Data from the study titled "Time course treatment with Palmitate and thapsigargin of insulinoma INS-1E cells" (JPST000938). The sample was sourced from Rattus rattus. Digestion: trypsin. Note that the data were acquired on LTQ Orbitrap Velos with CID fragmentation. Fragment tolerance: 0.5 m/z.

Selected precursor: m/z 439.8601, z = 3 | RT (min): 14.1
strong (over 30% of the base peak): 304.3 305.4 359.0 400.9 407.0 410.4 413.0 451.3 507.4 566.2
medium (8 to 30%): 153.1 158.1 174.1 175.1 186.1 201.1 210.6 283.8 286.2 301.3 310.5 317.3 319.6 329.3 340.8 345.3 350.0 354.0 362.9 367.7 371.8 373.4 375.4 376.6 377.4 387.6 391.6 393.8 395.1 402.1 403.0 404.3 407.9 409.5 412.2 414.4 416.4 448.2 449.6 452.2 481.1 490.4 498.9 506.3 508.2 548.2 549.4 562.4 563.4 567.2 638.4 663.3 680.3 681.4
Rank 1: (itraq8)-DW(diox)NDM(ox)ER
Probability: 85%
Other possibilities: something unlisted - 15%
Modified residues: an iTRAQ 8-plex tag on the N-terminus, dioxidation on W2 and oxidation on M5 | Chemical formula: C46[13C]7H80N15[15N]O21S | Theoretical neutral mass: 1316.5610 Da | Backbone bonds with an ion: 5 of 6 | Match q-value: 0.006 | Precursor neutral mass: 1316.558 Da
Marked peaks:
* 175.1 = y1
* 304.3 = y2
* 451.3 = y3
* 566.2 = y4
* 283.8 = y4^2+
* 680.3 = y5
* 340.8 = y5^2+
* 638.4 = b2
* 158.1 = y1-NH3
* 452.2 = y3 iso1
* 567.2 = y4 iso1
* 681.4 = y5 iso1